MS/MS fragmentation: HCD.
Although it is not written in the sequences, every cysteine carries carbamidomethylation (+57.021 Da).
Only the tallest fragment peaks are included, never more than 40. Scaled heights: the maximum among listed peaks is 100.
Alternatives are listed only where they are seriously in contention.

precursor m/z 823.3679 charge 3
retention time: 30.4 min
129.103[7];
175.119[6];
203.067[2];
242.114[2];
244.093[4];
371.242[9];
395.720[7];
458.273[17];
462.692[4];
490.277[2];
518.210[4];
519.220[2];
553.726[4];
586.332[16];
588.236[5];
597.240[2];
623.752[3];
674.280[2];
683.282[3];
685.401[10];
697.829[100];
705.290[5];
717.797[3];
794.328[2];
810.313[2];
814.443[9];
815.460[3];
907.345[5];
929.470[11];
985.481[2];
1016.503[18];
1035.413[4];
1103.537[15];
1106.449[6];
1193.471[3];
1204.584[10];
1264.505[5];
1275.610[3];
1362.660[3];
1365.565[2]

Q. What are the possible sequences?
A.
1. KMGSDGESDQASATSSDEVQSPVR [99%]

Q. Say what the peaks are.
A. 175.12 [y1], 371.24 [y3], 458.27 [y4], 586.33 [y5], 685.40 [y6], 814.44 [y7], 929.47 [y8], 1016.50 [y9], 1103.54 [y10], 1204.58 [y11], 1275.61 [y12], 1362.66 [y13], 519.22 [b5], 705.29 [b7], 907.35 [b9], 1035.41 [b10], 518.21 [b10++], 1106.45 [b11], 553.73 [b11++], 1193.47 [b12], 597.24 [b12++], 1264.51 [b13], 1365.57 [b14], 683.28 [b14++], 588.24 [b12-H2O++], 623.75 [b13-H2O++], 674.28 [b14-H2O++], 717.80 [b15-H2O++], 203.07 [int(SD)], 244.09 [int(DQ)]

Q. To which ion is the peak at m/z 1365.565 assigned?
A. m/z 1365.565 is b14: the first 14 residues (KMGSDGESDQASAT), charge 1+.

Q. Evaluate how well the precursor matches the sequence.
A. Compared with the calculated m/z (823.3662), the error amounts to +2.0 ppm.

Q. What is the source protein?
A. Cyclin-dependent kinase 16 (CDK16, Q00536), residues 75 to 98.

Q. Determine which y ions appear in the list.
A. y1, y3, y4, y5, y6, y7, y8, y9, y10, y11, y12 and y13.